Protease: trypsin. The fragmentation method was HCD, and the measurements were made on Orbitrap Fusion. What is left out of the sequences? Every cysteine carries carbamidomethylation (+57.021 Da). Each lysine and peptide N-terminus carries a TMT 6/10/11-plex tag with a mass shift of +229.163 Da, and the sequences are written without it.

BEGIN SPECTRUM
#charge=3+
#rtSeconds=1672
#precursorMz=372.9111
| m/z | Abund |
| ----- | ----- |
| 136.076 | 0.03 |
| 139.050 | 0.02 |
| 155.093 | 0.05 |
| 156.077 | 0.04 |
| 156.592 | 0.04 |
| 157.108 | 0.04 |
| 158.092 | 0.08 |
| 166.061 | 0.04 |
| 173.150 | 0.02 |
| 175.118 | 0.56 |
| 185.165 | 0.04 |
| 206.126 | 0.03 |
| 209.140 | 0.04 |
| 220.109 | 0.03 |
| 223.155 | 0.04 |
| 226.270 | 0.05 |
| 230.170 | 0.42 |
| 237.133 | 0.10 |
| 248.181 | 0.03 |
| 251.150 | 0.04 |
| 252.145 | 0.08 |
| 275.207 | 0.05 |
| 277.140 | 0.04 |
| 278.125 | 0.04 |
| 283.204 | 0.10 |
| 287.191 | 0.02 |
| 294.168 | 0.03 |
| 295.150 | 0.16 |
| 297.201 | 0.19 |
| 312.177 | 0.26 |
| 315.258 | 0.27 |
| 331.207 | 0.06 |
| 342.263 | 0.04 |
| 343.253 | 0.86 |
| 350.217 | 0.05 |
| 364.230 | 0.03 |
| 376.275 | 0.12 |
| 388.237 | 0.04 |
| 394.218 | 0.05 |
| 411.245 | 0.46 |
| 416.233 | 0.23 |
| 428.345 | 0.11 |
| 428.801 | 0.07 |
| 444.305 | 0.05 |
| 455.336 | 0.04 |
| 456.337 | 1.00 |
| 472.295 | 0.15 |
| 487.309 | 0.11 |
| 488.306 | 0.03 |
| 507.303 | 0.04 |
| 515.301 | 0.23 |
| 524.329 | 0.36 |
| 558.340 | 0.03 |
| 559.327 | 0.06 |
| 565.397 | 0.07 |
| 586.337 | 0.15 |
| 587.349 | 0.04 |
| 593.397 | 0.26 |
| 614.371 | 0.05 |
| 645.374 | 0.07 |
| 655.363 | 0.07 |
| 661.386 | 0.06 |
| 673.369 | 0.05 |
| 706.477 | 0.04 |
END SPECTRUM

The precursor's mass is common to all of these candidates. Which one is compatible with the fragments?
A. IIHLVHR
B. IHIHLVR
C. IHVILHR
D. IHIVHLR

Candidate A: IIHLVHR. b and y ions matched: 12 for A, 5 for B, 4 for C and 5 for D.

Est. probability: 0.99
Annotation:
m/z 175.118: y1
m/z 312.177: y2
m/z 156.592: y2 2+
m/z 411.245: y3
m/z 206.126: y3 2+
m/z 524.329: y4
m/z 661.386: y5
m/z 343.253: b1
m/z 456.337: b2
m/z 593.397: b3
m/z 297.201: b3 2+
m/z 706.477: b4
m/z 157.108: y1-H2O
m/z 158.092: y1-NH3
m/z 294.168: y2-H2O
m/z 295.150: y2-NH3
m/z 394.218: y3-NH3
m/z 507.303: y4-NH3
m/z 315.258: a1
m/z 428.345: a2
m/z 565.397: a3
m/z 209.140: int VH-CO
m/z 223.155: int IH-CO
m/z 237.133: int VH
m/z 251.150: int IH
m/z 350.217: int HLV
m/z 230.170: whole tag